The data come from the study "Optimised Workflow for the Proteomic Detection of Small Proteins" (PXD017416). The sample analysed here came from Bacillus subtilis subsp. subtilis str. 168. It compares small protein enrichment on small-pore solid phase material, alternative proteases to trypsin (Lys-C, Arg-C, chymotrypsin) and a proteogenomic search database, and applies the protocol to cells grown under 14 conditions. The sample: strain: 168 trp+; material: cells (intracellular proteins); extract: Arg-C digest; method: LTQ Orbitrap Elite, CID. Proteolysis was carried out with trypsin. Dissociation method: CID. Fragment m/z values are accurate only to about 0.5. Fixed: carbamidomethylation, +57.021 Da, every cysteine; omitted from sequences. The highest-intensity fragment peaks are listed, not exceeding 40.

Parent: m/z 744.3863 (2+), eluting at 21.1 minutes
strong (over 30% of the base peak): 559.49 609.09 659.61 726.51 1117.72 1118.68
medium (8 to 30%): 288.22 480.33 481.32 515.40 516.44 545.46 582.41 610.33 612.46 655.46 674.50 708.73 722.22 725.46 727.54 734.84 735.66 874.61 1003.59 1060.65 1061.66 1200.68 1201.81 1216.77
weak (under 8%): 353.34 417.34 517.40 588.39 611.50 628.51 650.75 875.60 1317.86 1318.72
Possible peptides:
#1 AVTVGGEEAEKELR (confidence 0.99)
Mods: none | Molecular formula: C62H106N18O24 | Monoisotopic mass: 1486.7627 Da | Error: -3.1 ppm | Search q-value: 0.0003 | From protein: Electron transfer flavoprotein subunit beta (etfB, P94550) | Neutral mass: 1486.758 Da | Cleavage: one end was not made by the enzyme
Peak identities: 288.22 y2; 417.34 y3; 545.46 y4; 674.50 y5; 874.61 y7; 1003.59 y8; 1060.65 y9; 1117.72 y10; 559.49 y10++; 1216.77 y11; 609.09 y11++; 1317.86 y12; 659.61 y12++; 1200.68 b12; 353.34 b4-H2O; 725.46 b8-H2O; 735.66 parent-H2O++; 875.60 y7 iso1; 1061.66 y9 iso1; 1118.68 y10 iso1; 1201.81 b12 iso1; 1318.72 y12 iso1